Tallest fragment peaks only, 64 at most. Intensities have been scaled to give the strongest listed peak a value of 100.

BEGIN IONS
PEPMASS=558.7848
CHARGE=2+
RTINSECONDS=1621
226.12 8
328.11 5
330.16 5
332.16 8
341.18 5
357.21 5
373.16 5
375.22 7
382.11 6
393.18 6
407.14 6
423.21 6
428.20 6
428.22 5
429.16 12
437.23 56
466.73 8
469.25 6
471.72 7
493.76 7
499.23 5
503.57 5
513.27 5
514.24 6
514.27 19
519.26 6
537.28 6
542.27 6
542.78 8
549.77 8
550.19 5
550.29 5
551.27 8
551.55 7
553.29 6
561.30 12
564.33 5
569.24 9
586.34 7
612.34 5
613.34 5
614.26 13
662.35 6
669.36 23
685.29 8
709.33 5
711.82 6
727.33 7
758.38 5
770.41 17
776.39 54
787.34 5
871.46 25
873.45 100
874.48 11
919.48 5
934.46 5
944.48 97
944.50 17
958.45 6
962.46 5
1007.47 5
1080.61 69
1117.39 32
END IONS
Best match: ATAPNTWDLK
Confidence: firm
Mods: none | Chemical formula: C50H77N13O16 | Explained intensity: 48% | Organism: Caulobacter vibrioides | Measured neutral mass: 1115.555 Da | Stretches of unproven order: A1-T2, D8-K10
What each peak is:
b3-H2O: 226.12
b4: 341.18
y3-H2O: 357.21
y3: 375.22
y7-H2O²⁺: 428.22
y7²⁺: 437.23
y9-H2O²⁺: 514.27
precursor-H2O²⁺: 549.77
y4: 561.30
int PNTWD: 614.26
y5: 662.35
int PNTWDL: 727.33
y6-H2O: 758.38
y6: 776.39
y7: 873.45
y8: 944.48

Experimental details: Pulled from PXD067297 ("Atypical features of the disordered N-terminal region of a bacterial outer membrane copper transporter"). Biological source: Caulobacter vibrioides NA1000. Sample details: strain: NA1000; medium: PYE. Proteins were cut into peptides with trypsin. Analysis was carried out on timsTOF Pro.